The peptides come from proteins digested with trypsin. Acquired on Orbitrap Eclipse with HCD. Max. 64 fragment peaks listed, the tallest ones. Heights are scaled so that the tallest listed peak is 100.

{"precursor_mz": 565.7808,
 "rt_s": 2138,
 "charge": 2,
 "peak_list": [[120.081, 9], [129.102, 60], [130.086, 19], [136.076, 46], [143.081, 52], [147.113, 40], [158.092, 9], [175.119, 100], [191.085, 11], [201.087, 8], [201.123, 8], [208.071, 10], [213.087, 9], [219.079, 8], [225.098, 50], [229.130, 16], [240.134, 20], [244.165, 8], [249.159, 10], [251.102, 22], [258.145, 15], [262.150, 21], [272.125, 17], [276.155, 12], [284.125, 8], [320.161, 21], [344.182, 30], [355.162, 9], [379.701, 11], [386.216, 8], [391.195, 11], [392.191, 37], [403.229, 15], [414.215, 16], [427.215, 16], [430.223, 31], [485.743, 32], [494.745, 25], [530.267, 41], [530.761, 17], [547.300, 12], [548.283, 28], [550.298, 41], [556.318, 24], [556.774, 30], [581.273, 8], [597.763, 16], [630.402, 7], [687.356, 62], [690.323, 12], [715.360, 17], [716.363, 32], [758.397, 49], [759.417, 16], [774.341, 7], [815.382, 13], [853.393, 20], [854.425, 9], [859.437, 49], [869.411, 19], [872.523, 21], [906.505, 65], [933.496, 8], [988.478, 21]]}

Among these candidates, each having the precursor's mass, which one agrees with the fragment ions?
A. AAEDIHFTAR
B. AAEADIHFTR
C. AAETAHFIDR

C

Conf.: 99%
Fragment ions: y1 (175.119), y5 (687.356), b2 (143.081), y6 (758.397), y7 (859.437), y9^2+ (530.267), y4 (550.298), y8-H2O^2+ (485.743), y7^2+ (430.223), y5^2+ (344.182), precursor-H2O^2+ (556.774), y8^2+ (494.745), y8 (988.478), b3 (272.125), y3 (403.229), y6^2+ (379.701), b4-H2O (355.162), Imm-F (120.081), y1-NH3 (158.092), internal AE (201.087), b6 (581.273)